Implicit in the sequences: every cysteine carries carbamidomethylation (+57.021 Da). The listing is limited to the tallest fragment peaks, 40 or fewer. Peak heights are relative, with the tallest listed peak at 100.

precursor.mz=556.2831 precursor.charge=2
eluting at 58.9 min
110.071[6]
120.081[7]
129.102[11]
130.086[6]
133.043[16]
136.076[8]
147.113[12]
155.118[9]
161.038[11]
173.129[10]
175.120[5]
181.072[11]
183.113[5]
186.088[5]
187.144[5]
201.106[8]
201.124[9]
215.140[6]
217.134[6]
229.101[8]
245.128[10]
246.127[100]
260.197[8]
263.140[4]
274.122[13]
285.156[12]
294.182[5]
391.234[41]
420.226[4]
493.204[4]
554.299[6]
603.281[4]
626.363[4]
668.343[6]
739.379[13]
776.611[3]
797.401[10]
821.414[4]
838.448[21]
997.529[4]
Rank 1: CIVANYPFK
Est. probability: 99%
Runners-up: none found
Modified residues: only the fixed ones | Error: -1.4 ppm | Matched intensity: 69% | Bonds covered: 7 of 8 | Protein match: Titin (TTN, Q8WZ42) | Position in protein: 22176-22184 | Protein's organism: Homo sapiens | Observed mass: 1110.552 Da | Residues whose order the peaks leave open: C1-I2
Annotated peaks:
110.071[6] = ?
120.081[7] = Imm-F
129.102[11] = y1-H2O+
130.086[6] = y1-NH3+
133.043[16] = a1+
136.076[8] = Imm-Y
147.113[12] = y1+
155.118[9] = ?
161.038[11] = ?
173.129[10] = ?
175.120[5] = ?
181.072[11] = ?
183.113[5] = ?
186.088[5] = int. AN
187.144[5] = ?
201.106[8] = ?
201.124[9] = ?
215.140[6] = ?
217.134[6] = int. PF-CO
229.101[8] = ?
245.128[10] = int. PF
246.127[100] = a2+
260.197[8] = ?
263.140[4] = ?
274.122[13] = b2+
285.156[12] = int. VAN
294.182[5] = y2+
391.234[41] = y3+
420.226[4] = ?
493.204[4] = ?
554.299[6] = y4+
603.281[4] = ?
626.363[4] = ?
668.343[6] = y5+
739.379[13] = y6+
776.611[3] = ?
797.401[10] = ?
821.414[4] = y7-NH3+
838.448[21] = y7+
997.529[4] = ?

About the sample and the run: In terms of species, the sample is from Homo sapiens. Sample conditions: clinical group: histologically normal; time: adult; material: heart; extract: basic reversed-phase peptide fractionation; method: basic reversed-phase fractionation, LTQ Orbitrap Elite; fraction: 21. MS/MS fragmentation: HCD.